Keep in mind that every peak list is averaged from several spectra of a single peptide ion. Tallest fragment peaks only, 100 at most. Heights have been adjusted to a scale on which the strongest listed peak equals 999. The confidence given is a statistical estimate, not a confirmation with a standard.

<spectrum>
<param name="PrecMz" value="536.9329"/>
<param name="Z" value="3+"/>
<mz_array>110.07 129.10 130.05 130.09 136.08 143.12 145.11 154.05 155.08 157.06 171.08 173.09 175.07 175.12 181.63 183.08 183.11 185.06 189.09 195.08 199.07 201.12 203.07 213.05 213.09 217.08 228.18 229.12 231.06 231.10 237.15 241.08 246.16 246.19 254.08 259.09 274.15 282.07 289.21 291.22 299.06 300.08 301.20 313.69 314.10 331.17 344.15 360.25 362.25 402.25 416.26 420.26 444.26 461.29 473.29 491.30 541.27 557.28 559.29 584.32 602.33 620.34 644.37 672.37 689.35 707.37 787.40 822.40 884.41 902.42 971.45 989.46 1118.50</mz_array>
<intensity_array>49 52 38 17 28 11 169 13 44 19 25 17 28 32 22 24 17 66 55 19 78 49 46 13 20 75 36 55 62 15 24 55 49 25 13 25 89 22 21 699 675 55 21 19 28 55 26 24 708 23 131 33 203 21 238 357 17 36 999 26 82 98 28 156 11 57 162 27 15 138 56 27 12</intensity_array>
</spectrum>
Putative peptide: (+144.10)-EGLDIDDSEEAK(+144.10), firm
Molecular formula: C61[13C]6H109N15[15N]2O28 | Theoretical neutral mass: 1607.7770 Da | Order not fixed by the main ion series: none
Explained peaks:
145.11,cleaved tag
175.07,int. DS-CO
181.63,y2²⁺
185.06,int. DS-H2O
189.09,int. SE-CO
199.07,int. SE-H2O
201.12,int. LD-CO
203.07,int. DS
217.08,int. SE
229.12,int. LD
231.06,int. DD
231.10,int. EE-CO
237.15,y3-H2O²⁺
241.08,int. EE-H2O
259.09,int. EE
274.15,b1
291.22,y1
331.17,b2
344.15,int. DID
362.25,y2
416.26,a3
444.26,b3
473.29,y3-H2O
491.30,y3
541.27,b4-H2O
559.29,b4
602.33,y4-H2O
620.34,y4
644.37,a5
672.37,b5
707.37,y5
787.40,b6
822.40,y6
884.41,b7-H2O
902.42,b7
971.45,b8-H2O
989.46,b8
1118.50,b9

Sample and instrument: Species of origin: Plasmodium falciparum. Ion dissociation was performed by HCD.